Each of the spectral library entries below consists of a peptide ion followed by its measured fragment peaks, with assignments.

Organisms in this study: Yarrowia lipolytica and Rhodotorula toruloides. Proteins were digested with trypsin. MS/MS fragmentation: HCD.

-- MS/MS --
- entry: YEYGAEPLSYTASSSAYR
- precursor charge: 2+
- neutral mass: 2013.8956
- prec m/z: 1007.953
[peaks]
* (113.288 1)
* (122.484 2)
* (125.047 2)
* (125.100 2)
* (136.074 11) imm. Y
* (144.733 3)
* (144.743 2)
* (152.265 2)
* (153.748 2)
* (178.313 5)
* (201.085 3) int(AE)
* (221.091 3) int(YG)
* (262.783 3)
* (265.117 5) a2
* (275.104 2) b2-18
* (292.129 6) int(YGA)
* (293.112 15) b2
* (332.123 3)
* (364.145 2)
* (421.171 15) int(EYGA)
* (456.173 3) b3
* (532.196 3)
* (539.206 2)
* (550.215 6)
* (556.243 5)
* (584.231 5) b5
* (651.816 4) y12^2
* (652.310 4) y6-18
* (670.315 7) y6
* (685.280 5) a6
* (713.274 8) b6
* (714.302 3)
* (741.351 4) y7
* (842.401 13) y8
* (861.901 7) y16^2
* (884.265 3)
* (1005.461 10) y9
* (1092.497 16) y10
* (1302.371 3)
* (1302.633 100) y12
* (1302.987 4)
* (1424.321 3)
* (1431.671 19) y13
* (1502.722 5) y14
* (1559.728 11) y15
Assignment confidence: high

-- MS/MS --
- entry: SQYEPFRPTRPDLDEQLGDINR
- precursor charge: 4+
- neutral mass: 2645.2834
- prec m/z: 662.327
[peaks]
* (164.033 1)
* (178.322 1)
* (181.060 5)
* (199.071 1) b2-17
* (216.097 11) b2
* (302.149 1)
* (402.246 4) y3
* (517.273 3) y4
* (574.294 16) y5
* (611.291 1) b15^3
* (616.965 1)
* (630.312 2)
* (636.067 3)
* (636.314 2)
* (644.369 2)
* (644.802 1)
* (646.310 1)
* (646.567 1)
* (648.306 2)
* (653.568 2)
* (653.815 2)
* (658.072 3) p-17^4
* (658.324 1) p-17^4 iso1
* (687.377 6) y6
* (708.026 2)
* (713.702 11) y18^3
* (744.365 3)
* (750.711 2)
* (756.717 10) y19^3
* (805.063 1)
* (805.395 6)
* (808.890 1)
* (811.070 100) y20^3
* (817.401 2)
* (842.406 2)
* (848.080 12)
* (851.911 3) b14^2
* (853.757 2) y21^3
* (858.924 1)
* (869.933 2) y15^2
* (872.914 3)
* (907.924 1) b15-17^2
* (916.433 8) b15^2
* (924.945 3)
* (944.478 3) y8
* (962.948 1)
* (966.466 1)
* (971.949 1) b16-17^2
* (980.461 17) b16^2
* (1015.480 3)
* (1061.527 1) y18-17^2
* (1172.579 1) y10
Assignment confidence: high